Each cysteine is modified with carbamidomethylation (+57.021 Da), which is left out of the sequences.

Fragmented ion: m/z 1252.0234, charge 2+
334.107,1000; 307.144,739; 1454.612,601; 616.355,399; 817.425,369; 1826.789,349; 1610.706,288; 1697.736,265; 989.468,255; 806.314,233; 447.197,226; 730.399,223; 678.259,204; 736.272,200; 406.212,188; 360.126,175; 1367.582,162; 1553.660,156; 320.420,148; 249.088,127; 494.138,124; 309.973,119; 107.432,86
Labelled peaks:
307.14,y(2)
406.21,y(3)
616.36,y(5)
730.40,y(7)
817.43,y(8)
989.47,y(10)
1367.58,y(13)
1454.61,y(14)
1553.66,y(15)
1610.71,y(16)
1697.74,y(17)
334.11,b(3)
447.20,b(4)
678.26,b(6)
806.31,b(8)
Proposed sequence: DAM(ox)ICAGASGVSSCMGDSGGPLVCK
How sure: confident
Competing matches: none in contention
Bond coverage: 14 of 24 | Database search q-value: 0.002

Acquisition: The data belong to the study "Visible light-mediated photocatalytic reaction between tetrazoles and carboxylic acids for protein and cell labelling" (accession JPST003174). Digestion enzyme: trypsin. The method of fragmentation was HCD.